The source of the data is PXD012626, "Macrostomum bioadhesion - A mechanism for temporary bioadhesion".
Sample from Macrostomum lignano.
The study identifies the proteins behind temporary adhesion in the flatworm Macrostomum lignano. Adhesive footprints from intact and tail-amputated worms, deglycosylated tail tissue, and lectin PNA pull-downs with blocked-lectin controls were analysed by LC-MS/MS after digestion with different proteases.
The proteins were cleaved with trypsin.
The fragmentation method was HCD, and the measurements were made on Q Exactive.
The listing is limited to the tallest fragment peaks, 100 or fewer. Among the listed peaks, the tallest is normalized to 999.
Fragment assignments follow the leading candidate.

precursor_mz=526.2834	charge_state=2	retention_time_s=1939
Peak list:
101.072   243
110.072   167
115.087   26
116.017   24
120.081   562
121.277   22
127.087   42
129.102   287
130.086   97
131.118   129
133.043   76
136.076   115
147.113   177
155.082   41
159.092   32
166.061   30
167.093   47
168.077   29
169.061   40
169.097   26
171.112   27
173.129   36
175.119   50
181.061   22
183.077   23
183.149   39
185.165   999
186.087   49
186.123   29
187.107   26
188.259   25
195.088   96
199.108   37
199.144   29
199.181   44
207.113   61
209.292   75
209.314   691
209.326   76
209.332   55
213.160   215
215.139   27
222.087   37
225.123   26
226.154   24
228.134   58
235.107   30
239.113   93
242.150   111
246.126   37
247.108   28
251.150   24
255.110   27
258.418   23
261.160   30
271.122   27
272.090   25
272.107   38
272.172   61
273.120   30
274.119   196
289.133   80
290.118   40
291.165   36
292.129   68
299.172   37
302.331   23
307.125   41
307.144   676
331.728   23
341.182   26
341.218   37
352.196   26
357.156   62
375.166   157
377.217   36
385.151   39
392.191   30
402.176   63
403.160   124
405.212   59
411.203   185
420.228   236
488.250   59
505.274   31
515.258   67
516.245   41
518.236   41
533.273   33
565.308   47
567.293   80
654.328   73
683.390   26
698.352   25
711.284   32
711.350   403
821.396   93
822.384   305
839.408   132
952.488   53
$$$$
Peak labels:
147.113,y1 +K
307.144,y2 +C[Carbamidomethyl]
420.228,y3 +L
567.293,y4 +F
654.328,y5 +S
711.350,y6 +G
839.408,y7 +Q
952.488,y8 +L
213.160,b2 +VL
341.218,b3 +Q
129.102,y1-18
130.086,y1-17
289.133,y2-18
290.118,y2-17
821.396,y7-18
822.384,y7-17
411.203,y7-18(2+)
185.165,a2
186.087,int. QG
207.113,int. SF-28
235.107,int. SF
242.150,int. LQ
246.126,int. LC[Carbamidomethyl]-28
255.110,int. QGS-18
261.160,int. FL
273.120,int. QGS
274.119,int. LC[Carbamidomethyl]
292.129,int. GSF
299.172,int. LQG
405.212,int. GSFL
101.072,Q immonium
120.081,F immonium
133.043,C(cam) immonium
Best match: VLQGSFLC[Carbamidomethyl]K, 0.99
Mods: carbamidomethylation on C8
Theoretical neutral mass: 1050.5532 Da
Explained intensity: 61%
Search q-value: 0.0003
Precursor neutral mass: 1050.552 Da